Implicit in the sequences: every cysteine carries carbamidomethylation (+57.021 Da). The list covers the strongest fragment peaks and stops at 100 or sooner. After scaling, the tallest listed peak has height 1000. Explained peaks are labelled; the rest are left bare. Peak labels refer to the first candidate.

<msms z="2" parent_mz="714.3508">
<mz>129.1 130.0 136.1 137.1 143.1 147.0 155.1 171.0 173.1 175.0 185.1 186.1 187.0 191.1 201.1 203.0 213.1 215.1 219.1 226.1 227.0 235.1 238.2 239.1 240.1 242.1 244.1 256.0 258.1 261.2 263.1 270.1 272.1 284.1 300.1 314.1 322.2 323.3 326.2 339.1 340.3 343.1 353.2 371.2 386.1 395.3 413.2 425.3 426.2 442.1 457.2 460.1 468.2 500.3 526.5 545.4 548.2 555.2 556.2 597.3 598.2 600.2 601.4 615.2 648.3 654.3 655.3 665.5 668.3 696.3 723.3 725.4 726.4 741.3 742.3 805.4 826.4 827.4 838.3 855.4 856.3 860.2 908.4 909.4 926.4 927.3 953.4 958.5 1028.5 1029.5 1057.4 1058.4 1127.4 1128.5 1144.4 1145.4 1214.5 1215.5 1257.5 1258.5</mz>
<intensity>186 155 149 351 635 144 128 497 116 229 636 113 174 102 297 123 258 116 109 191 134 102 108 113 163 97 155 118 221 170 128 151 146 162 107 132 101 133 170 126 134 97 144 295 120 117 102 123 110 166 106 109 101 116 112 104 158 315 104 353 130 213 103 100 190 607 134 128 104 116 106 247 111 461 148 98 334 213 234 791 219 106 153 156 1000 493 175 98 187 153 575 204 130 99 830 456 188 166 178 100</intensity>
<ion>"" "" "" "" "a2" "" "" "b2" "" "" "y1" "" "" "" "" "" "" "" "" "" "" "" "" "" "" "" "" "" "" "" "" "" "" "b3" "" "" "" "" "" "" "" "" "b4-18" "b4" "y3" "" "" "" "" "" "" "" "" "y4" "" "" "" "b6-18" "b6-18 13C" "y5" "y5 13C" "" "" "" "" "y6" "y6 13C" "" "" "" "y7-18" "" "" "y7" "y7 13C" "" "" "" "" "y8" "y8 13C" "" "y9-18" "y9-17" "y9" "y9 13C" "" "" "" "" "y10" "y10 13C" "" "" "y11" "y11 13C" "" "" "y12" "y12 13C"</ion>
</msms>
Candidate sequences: {"GILSMANSGPNSNR[+10.0083]": "high, 99%"}
Molecular formula: C50[13C]6H96N16[15N]4O21S
Theoretical neutral mass: 1426.6862 Da
Precursor error: +0.6 ppm
Cleavages seen: 11 of 13
Neutral mass: 1426.687 Da
Order taken from the database: G1-I2, S12-N13

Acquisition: Sample species: Homo sapiens. Data acquired on Orbitrap Fusion. Fragment m/z values are accurate only to about 0.5.